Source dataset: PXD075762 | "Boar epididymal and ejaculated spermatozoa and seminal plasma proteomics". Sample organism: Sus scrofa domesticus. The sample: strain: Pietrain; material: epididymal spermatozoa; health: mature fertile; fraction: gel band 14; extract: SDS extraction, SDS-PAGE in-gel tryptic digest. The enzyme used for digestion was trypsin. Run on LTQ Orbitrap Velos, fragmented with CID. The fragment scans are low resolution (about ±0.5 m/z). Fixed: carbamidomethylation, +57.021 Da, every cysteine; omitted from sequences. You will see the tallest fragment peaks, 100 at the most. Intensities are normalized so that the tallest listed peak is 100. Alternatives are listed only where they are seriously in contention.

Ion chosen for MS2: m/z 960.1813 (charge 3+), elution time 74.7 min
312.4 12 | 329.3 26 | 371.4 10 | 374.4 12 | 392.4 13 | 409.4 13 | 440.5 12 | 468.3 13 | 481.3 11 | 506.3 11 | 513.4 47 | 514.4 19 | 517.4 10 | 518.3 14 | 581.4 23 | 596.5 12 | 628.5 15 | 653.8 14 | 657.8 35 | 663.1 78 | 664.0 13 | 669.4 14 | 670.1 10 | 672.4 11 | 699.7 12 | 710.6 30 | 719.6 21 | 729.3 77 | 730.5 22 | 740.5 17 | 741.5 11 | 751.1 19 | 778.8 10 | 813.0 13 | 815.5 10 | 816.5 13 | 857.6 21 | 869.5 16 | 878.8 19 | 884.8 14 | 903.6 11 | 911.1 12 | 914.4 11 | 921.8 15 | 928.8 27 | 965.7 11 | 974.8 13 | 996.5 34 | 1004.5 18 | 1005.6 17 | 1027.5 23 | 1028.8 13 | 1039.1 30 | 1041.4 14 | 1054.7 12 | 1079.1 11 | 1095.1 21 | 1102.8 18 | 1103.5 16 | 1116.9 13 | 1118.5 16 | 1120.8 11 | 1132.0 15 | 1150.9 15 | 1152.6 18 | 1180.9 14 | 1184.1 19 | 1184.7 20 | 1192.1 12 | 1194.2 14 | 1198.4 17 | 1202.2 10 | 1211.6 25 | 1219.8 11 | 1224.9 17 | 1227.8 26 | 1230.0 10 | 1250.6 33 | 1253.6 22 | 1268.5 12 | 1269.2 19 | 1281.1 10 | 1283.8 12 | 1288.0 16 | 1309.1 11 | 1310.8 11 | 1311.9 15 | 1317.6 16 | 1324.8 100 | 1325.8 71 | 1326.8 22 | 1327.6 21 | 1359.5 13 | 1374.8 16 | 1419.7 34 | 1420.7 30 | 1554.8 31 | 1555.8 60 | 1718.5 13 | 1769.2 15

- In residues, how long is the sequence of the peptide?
  Residues: 27.

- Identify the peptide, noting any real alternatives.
  MLVSSEDVLHSWAVPSLGLKTDAIPGR [strong, 90%]

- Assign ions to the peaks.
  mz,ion
329.3,y(3)
513.4,y(5)
628.5,y(6)
729.3,y(7)
857.6,y(8)
1027.5,y(10)
1227.8,y(12)
1324.8,y(13)
663.1,y(13)++
884.8,y(17)++
1116.9,y(21)++
1224.9,y(23)++
1268.5,y(24)++
518.3,b(5)
1554.8,b(14)
514.4,y(5) 13C
1325.8,y(13) 13C

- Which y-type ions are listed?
  y3, y5, y6, y7, y8, y10, y12, y13, y17, y21, y23 and y24.

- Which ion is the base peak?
  The ion y(13) gives the peak at m/z 1324.8; it corresponds to the last 13 residues (PSLGLKTDAIPGR), charge 1+.

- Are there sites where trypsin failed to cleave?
  1 missed, following K20.

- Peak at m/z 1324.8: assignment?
  m/z 1324.8 is y(13): the last 13 residues (PSLGLKTDAIPGR), charge 1+.